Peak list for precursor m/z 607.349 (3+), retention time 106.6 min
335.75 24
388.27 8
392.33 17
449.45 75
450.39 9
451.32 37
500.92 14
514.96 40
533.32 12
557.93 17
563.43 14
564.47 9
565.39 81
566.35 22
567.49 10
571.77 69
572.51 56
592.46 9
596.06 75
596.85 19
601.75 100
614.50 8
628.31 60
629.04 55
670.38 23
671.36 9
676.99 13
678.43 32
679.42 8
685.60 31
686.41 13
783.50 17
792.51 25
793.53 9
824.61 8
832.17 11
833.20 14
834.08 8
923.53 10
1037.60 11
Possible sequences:
- [+304.2071]-LDHINMNLNK[+304.2071] | 0.99
Mods: a TMTpro tag on the N-terminus and a TMTpro tag on K10 | Chemical formula: C67[13C]14H136N18[15N]4O22S | Monoisotopic mass: 1819.0271 Da | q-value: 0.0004 | Order not shown by the fragments: L1-D2
Labelled peaks: y1 (451.32), y2 (565.39), y3 (678.43), y4 (792.51), y5 (923.53), y6 (1037.60), b2 (533.32), b3 (670.38), b3++ (335.75), b4 (783.50), b4++ (392.33), b5++ (449.45), b6++ (514.96), b7++ (571.77), b8++ (628.31), b9++ (685.60), p-H2O+++ (601.75), y2 isotope (566.35), b3 isotope (671.36), y3 isotope (679.42), y4 isotope (793.53)

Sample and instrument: Taxonomy: Homo sapiens. Recorded for this sample: strain: HEK293A; material: cells; extract: streptavidin pulldown of biotinylated proteins; multiplexed conditions: Galphaq(Q209L)-TurboID, Galphaq(wild type)-TurboID, TurboID-CaaX control. Proteins were cut into peptides with trypsin. Spectra were recorded on Orbitrap Fusion using CID fragmentation. Fragment masses are of low resolution, good to about 0.5 m/z.